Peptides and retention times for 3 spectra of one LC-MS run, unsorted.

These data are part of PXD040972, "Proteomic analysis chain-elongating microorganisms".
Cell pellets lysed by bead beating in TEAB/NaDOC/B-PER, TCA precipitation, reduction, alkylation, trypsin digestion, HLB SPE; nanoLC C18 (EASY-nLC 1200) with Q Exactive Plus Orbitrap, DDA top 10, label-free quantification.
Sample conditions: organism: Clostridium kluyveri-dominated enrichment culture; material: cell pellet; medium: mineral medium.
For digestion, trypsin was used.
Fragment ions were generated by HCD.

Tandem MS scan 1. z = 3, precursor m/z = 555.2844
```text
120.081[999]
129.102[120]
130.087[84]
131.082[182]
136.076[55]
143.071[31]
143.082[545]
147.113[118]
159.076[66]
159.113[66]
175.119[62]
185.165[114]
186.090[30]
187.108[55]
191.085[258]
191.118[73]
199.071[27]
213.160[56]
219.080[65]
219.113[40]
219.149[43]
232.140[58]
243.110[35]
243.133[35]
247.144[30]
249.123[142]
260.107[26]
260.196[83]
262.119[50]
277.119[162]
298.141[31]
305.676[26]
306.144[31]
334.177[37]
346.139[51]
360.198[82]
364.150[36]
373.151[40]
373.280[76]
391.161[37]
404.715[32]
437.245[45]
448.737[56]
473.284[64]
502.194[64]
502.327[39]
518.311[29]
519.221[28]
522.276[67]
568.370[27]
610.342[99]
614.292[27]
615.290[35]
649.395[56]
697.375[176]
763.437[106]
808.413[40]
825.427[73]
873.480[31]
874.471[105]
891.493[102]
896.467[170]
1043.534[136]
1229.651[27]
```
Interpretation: QVGARNM(ox)QNFELLK
Conf.: 90%
Peak labels: 120.081 -> imm F | 129.102 -> y1-H2O | 130.087 -> y1-NH3 | 147.113 -> y1 | 260.196 -> y2 | 373.151 -> int NFE-H2O | 373.280 -> y3 | 391.161 -> int NFE | 437.245 -> y7-H2O^2+ | 502.327 -> y4 | 519.221 -> int QNFE | 649.395 -> y5 | 763.437 -> y6 | 873.480 -> y7-H2O | 874.471 -> y7-NH3 | 891.493 -> y7
Recorded at 74.2 min

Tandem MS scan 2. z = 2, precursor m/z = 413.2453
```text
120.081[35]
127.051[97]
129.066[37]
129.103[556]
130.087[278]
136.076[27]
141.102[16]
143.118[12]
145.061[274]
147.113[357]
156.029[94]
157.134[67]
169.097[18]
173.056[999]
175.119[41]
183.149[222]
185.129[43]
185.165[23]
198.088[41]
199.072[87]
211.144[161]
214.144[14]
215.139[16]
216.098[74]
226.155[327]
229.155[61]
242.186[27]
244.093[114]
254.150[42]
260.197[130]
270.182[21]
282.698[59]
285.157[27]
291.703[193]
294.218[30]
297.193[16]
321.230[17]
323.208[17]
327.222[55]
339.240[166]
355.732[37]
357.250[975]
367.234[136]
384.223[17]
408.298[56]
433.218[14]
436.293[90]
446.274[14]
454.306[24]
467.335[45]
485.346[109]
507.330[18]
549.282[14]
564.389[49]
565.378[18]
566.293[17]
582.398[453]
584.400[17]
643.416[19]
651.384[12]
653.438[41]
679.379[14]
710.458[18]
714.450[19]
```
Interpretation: DGAPKPLK
Conf.: 99%
Peak labels: 129.066 -> int GA | 129.103 -> y1-H2O | 130.087 -> y1-NH3 | 141.102 -> int AP-CO | 145.061 -> a2 | 147.113 -> y1 | 169.097 -> int AP | 173.056 -> b2 | 183.149 -> int PL-CO | 211.144 -> int PL | 216.098 -> a3 | 226.155 -> int PK | 242.186 -> y2-H2O | 244.093 -> b3 | 260.197 -> y2 | 291.703 -> y5^2+ | 297.193 -> int APK | 323.208 -> int PKP | 327.222 -> y6^2+ | 339.240 -> y3-H2O | 355.732 -> y7^2+ | 357.250 -> y3 | 436.293 -> int PKPL | 467.335 -> y4-H2O | 485.346 -> y4 | 566.293 -> b6 | 582.398 -> y5 | 651.384 -> a7 | 653.438 -> y6 | 679.379 -> b7 | 710.458 -> y7
Recorded at 33.8 min

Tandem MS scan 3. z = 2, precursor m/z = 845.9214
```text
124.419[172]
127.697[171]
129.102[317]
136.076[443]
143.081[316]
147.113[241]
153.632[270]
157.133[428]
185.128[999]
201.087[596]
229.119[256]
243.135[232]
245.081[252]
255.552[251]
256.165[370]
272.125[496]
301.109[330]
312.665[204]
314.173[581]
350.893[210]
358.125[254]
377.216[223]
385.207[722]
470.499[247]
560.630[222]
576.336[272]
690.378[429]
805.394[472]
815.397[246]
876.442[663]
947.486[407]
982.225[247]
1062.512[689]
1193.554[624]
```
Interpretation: LAAELMDAAN(deam)NTGTAVK
Conf.: 90%
Lower-ranked matches: LAAELMDAANN(deam)TGTAVK 10%
Peak labels (best match): 129.102 -> y1-H2O | 143.081 -> int AA | 147.113 -> y1 | 157.133 -> a2 | 185.128 -> b2 | 201.087 -> int AE | 243.135 -> int EL | 256.165 -> b3 | 272.125 -> int AAE | 314.173 -> int AEL | 385.207 -> b4 | 576.336 -> y6 | 690.378 -> y7 | 815.397 -> b8 | 876.442 -> y9 | 947.486 -> y10 | 1062.512 -> y11 | 1193.554 -> y12
Recorded at 65.9 min